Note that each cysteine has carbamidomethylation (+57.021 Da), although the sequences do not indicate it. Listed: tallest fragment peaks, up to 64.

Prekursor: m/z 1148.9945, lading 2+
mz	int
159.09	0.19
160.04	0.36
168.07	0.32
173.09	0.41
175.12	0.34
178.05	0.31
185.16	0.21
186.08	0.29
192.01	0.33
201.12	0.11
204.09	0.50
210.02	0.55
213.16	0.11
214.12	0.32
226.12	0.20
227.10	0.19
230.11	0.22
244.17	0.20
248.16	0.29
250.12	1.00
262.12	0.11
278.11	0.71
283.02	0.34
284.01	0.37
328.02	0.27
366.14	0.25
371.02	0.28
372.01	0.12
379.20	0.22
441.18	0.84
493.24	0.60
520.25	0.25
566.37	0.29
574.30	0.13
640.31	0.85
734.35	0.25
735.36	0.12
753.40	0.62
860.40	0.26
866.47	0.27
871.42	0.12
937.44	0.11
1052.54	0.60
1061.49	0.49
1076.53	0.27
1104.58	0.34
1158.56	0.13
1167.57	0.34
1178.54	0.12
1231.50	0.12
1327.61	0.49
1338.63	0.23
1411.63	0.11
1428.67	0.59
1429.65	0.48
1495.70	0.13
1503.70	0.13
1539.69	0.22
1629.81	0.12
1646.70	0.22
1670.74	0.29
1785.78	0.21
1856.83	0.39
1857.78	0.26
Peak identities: 248.16 = y2+; 379.20 = y3+; 493.24 = y4+; 640.31 = y5+; 753.40 = y6+; 866.47 = y7+; 1052.54 = y9+; 1167.57 = y10+; 1327.61 = y11+; 1428.67 = y12+; 1670.74 = y14+; 1785.78 = y15+; 1856.83 = y16+; 278.11 = b2+; 441.18 = b3+; 1411.63 = y12-NH3+; 1539.69 = y13-NH3+; 250.12 = a2+; 230.11 = int QT; 262.12 = int FN
Candidates:
#1 NYYADNQTCDGELLFNMTK (confidence 0.99)
Modifications: only the fixed ones
Calculated monoisotopic mass: 2295.9776 Da
Intensity explained: 45%
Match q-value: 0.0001
Taxon: Homo sapiens
Neutral mass: 2295.974 Da
Residues the ladder does not order: N1-Y2, N6-Q7, G11-E12, T18-K19

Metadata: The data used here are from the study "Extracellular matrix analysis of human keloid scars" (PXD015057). Source organism: Homo sapiens. Sample details: material: dermis (de-epithelialized skin); extract: 0.5 M sodium chloride (loosely bound ECM fraction). The proteins were cleaved with trypsin. The instrument was Q Exactive.